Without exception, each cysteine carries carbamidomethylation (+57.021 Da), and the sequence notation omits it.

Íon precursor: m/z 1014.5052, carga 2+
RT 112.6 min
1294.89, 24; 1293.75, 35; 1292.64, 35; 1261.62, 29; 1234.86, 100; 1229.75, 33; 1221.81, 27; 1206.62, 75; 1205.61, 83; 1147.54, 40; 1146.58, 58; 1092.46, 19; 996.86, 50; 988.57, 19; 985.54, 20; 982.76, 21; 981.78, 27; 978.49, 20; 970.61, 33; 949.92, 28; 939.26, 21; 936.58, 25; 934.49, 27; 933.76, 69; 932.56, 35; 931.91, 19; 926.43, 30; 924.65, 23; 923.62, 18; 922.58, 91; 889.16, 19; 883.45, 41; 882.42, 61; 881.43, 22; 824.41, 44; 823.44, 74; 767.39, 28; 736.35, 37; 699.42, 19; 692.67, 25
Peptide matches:
  GM[Oxidation]KTIGYDPIISPEVSASF (0.90)
Modifications: oxidation on M2
Elemental formula: C91H142N20O30S
Monoisotopic mass: 2026.9921 Da
Mass error: +1.8 ppm
Share of listed intensity explained: 47%
Bond coverage: 6 of 18
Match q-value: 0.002
From protein: D-3-phosphoglycerate dehydrogenase (PHGDH, O43175)
Species: Homo sapiens
Order not shown by the fragments: G1-Y7, P9-I10, P13-S18
Peak labels:
1294.89, 24 = ?; 1293.75, 35 = b12+i; 1292.64, 35 = b12; 1261.62, 29 = y12; 1234.86, 100 = ?; 1229.75, 33 = ?; 1221.81, 27 = ?; 1206.62, 75 = b11+i; 1205.61, 83 = b11; 1147.54, 40 = y11+i; 1146.58, 58 = y11; 1092.46, 19 = b10; 996.86, 50 = ?; 988.57, 19 = ?; 985.54, 20 = ?; 982.76, 21 = ?; 981.78, 27 = ?; 978.49, 20 = ?; 970.61, 33 = ?; 949.92, 28 = ?; 939.26, 21 = ?; 936.58, 25 = y9; 934.49, 27 = ?; 933.76, 69 = ?; 932.56, 35 = ?; 931.91, 19 = b18^2; 926.43, 30 = ?; 924.65, 23 = ?; 923.62, 18 = ?; 922.58, 91 = ?; 889.16, 19 = ?; 883.45, 41 = b8+i; 882.42, 61 = b8; 881.43, 22 = ?; 824.41, 44 = y8+i; 823.44, 74 = y8; 767.39, 28 = b7; 736.35, 37 = y7; 699.42, 19 = ?; 692.67, 25 = ?

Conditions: The material is from Homo sapiens. Digestion: chymotrypsin. Fragmentation mode: CID. MS2 resolution: low (0.5 m/z tolerance).